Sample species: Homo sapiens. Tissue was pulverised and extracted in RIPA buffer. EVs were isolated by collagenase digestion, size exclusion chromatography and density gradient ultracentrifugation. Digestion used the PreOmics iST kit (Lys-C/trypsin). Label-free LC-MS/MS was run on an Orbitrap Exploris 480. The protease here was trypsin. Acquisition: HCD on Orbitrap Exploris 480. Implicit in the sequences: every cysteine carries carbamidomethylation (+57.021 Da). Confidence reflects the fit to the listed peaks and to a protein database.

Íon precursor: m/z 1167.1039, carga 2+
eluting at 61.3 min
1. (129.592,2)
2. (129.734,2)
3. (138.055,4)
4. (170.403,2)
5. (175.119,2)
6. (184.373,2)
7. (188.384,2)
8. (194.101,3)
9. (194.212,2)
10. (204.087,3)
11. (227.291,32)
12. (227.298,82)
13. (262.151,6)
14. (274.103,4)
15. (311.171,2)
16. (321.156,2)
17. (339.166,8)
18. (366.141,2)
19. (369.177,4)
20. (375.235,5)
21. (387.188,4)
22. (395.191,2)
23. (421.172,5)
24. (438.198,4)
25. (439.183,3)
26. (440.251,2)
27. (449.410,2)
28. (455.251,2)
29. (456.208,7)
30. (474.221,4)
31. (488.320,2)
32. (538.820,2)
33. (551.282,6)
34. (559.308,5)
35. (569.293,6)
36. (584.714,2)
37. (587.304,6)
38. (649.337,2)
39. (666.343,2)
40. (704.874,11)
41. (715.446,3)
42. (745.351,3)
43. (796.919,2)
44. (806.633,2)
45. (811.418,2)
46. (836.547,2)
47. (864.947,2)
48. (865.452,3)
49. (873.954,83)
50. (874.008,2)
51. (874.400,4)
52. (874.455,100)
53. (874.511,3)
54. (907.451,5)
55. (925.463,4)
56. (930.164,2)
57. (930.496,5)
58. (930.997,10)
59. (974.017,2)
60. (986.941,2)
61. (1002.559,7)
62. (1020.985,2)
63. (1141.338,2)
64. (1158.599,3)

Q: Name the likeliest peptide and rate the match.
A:
#1 GESLSLPGPSPPPDGTEQVIISR, 0.99

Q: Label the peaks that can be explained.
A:
ion	m/z
y1	175.119
y2	262.151
b3	274.103
internal PGPS	339.166
b4-H2O	369.177
y3	375.235
b4	387.188
b5-H2O	456.208
b5	474.221
y4	488.320
a6	559.308
b6-H2O	569.293
b6	587.304
b7-H2O	666.343
y13++	704.874
y6	715.446
y15++	796.919
y17-H2O++	864.947
y17-H2O++ M+1	865.452
y17++	873.954
y17++ M+1	874.455
b10-H2O	907.451
b10	925.463
y18++	930.496
y18++ M+1	930.997
y19++	974.017
y9	1002.559
p-NH3++	1158.599

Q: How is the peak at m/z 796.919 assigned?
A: m/z 796.919: y15++, the last 15 residues (PSPPPDGTEQVIISR), charge 2+.

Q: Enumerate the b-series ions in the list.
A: b3, b4, b5, b6 and b10.

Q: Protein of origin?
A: Protein Niban 1 (NIBAN1, Q9BZQ8), residues 637 to 659.

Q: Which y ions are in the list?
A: y1, y2, y3, y4, y6, y9, y13, y15, y17, y18 and y19.